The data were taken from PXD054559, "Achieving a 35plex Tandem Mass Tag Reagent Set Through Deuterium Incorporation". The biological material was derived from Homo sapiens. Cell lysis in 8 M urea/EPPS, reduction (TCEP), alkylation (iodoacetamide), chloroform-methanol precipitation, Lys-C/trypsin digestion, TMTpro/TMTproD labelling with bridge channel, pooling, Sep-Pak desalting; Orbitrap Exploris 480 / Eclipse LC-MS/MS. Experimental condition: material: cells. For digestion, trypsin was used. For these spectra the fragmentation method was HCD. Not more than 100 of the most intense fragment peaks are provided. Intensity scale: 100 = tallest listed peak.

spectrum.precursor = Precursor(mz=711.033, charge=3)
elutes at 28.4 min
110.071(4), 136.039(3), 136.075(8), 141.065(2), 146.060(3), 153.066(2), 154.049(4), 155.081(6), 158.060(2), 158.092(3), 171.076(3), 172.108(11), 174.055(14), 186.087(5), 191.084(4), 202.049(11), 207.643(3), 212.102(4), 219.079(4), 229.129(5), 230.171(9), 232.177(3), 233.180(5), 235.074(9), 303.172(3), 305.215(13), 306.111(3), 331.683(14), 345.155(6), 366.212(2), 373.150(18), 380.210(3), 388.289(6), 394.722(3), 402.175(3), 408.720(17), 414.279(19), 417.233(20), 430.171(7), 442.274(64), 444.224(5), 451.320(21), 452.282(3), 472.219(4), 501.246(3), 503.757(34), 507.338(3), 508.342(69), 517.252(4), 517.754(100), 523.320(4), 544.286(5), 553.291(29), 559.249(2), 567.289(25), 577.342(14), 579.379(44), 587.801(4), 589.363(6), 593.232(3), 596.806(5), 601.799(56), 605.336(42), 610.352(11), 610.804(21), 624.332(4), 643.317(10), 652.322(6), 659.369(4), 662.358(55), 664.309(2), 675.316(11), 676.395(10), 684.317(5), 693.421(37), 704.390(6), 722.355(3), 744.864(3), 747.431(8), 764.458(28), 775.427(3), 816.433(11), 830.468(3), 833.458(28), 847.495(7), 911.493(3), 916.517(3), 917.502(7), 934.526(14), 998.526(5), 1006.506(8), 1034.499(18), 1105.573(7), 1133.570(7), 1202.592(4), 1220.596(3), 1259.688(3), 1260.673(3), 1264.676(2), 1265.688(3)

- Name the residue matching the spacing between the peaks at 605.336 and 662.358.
  The step is 57.022; glycine (G) has residue mass 57.021 and matches it.

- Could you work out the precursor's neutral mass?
  The calculation (m/z − 1.00728) × 3 returns 2130.077 Da.

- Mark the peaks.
  517.75: b6++
508.34: y2+
442.27: b1+
601.80: b8-H2O++
662.36: b3+
579.38: y3+
605.34: b2+
693.42: y4+
764.46: y5+
567.29: b7++
610.80: b8++
451.32: y1+
414.28: a1+
1034.50: b6+
373.15: internal-PGW[Dioxidation]
408.72: b5++
331.68: b3++
577.34: a2+
934.53: y7-CH4SO+
305.22: intact tag
816.43: b5+
675.32: b9-H2O++
676.40: y4-NH3+
235.07: internal-SM[Oxidation]
136.08: imm(Y)
747.43: y5-NH3+
1006.51: a6+
847.50: y6-CH4SO+
430.17: internal-GPGW[Dioxidation]
1133.57: b7+
1105.57: a7+
155.08: internal-GP
998.53: y7+
186.09: internal-AN
684.32: b9++
110.07: imm(H)
472.22: internal-PGW[Dioxidation]V
1202.59: b8-H2O+
212.10: internal-GPG
191.08: internal-M[Oxidation]A-CO
219.08: internal-M[Oxidation]A
306.11: internal-SM[Oxidation]A
158.09: internal-AN-CO
911.49: y6+
380.21: b4++
1220.60: b8+
303.17: b2++
559.25: internal-PGW[Dioxidation]VS

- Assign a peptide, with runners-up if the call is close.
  {"[TMTpro]-HYGPGW[Dioxidation]VSM[Oxidation]ANAGK[TMTpro]": "probable"}

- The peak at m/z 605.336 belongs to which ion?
  You are looking at b2+ at m/z 605.336, which corresponds to the first 2 residues (HY), charge 1+.

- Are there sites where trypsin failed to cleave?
  Zero.